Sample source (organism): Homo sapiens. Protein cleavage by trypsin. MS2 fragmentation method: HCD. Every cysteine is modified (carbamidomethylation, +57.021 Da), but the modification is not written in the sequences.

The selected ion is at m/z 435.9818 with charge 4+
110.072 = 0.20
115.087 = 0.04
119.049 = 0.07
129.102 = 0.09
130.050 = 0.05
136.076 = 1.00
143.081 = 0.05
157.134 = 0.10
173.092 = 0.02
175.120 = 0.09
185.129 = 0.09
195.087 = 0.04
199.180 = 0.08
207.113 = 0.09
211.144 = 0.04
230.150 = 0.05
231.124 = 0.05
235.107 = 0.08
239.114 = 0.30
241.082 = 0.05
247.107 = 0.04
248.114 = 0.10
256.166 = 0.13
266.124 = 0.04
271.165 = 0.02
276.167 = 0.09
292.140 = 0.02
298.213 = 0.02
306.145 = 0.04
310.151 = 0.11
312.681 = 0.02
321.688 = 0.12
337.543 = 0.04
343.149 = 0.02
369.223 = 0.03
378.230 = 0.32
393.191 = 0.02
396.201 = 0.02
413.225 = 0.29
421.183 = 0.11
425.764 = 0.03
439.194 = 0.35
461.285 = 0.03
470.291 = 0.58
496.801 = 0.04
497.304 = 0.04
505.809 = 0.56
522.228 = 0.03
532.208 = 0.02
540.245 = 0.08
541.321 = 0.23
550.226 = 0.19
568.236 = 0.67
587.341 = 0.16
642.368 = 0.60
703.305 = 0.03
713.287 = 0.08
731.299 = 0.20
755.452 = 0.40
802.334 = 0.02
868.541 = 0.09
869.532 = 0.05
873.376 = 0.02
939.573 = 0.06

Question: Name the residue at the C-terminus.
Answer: R (arginine).

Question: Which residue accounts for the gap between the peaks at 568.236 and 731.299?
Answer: It works out to 163.063, which fits tyrosine (Y) (residue mass 163.063).

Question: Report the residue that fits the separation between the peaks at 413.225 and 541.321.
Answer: It works out to 128.096, which fits lysine (K) (residue mass 128.095).

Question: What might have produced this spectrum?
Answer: HTAEEYAALLTKHTR [almost certain]

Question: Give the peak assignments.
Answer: 110.072 (imm(H)); 115.087 (internal AA-28); 136.076 (imm(Y)); 143.081 (internal AA); 157.134 (internal AL-28); 173.092 (internal TA); 175.120 (y1); 185.129 (internal AL); 207.113 (internal YA-28); 230.150 (internal TK); 235.107 (internal YA); 239.114 (b2); 256.166 (internal AAL); 271.165 (y4^2); 276.167 (y2); 292.140 (b3-18); 298.213 (internal ALL); 306.145 (internal YAA); 310.151 (b3); 312.681 (y5-18^2); 321.688 (y5^2); 337.543 (y9^3); 369.223 (y6-18^2); 378.230 (y6^2); 396.201 (y3-17); 413.225 (y3); 421.183 (b4-18); 425.764 (y7-18^2); 439.194 (b4); 461.285 (y8-18^2); 470.291 (y8^2); 496.801 (y9-18^2); 497.304 (y9-18^2 13C); 505.809 (y9^2); 540.245 (a5); 541.321 (y4); 550.226 (b5-18); 568.236 (b5); 587.341 (y10^2); 642.368 (y5); 703.305 (a6); 713.287 (b6-18); 731.299 (b6); 755.452 (y6); 802.334 (b7); 868.541 (y7); 873.376 (b8); 939.573 (y8)

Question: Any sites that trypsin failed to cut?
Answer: Missed cleavage count: 1; located after K12.

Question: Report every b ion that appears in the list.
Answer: b2, b3, b4, b5, b6, b7 and b8.

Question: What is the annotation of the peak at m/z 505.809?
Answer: The peak at m/z 505.809 is assigned to y9^2, which represents the last 9 residues (AALLTKHTR), charge 2+.